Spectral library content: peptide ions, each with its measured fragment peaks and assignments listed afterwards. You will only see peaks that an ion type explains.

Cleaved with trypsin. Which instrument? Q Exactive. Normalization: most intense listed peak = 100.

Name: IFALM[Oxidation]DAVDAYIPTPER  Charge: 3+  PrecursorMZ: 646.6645
171.113/6 "int(AV)"
175.119/18 "y1+"
187.072/1 "int(DA)"
187.108/7 "int(VD-CO)"
199.108/5 "int(PT)"
211.145/2 "int(IP)"
215.103/2 "int(VD)"
227.102/3 "int(PE)"
233.165/2 "a2+"
235.108/3 "int(AY)"
261.159/3 "b2+"
263.069/2 "int(M[Oxidation]D)"
300.161/7 "y5++"
332.198/2 "b3+"
334.107/2 "int(M[Oxidation]DA)"
384.188/8 "y3-NH3+"
401.170/2 "int(DAVD)"
401.217/15 "y3+"
502.261/3 "y4+"
581.306/10 "y5-H2O+"
599.315/100 "y5+"
707.349/2 "b6+"
712.397/5 "y6+"
778.382/7 "b7+"
992.473/8 "b9+"
1063.516/6 "b10+"
Reliability: 99%

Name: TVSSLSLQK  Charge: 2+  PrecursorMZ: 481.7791
173.129/100 "a2+"
175.072/1 "int(SS)"
201.124/24 "b2+"
242.150/2 "int(LQ)"
257.162/7 "y2-H2O+"
258.145/9 "y2-NH3+"
270.146/5 "b3-H2O+"
275.172/9 "y2+"
288.155/3 "b3+"
329.182/2 "int(SLQ)"
357.177/7 "b4-H2O+"
375.188/4 "b4+"
388.256/2 "y3+"
470.263/2 "b5-H2O+"
475.288/9 "y4+"
488.277/2 "b5+"
588.368/2 "y5+"
675.403/4 "y6+"
762.437/42 "y7+"
Reliability: 99%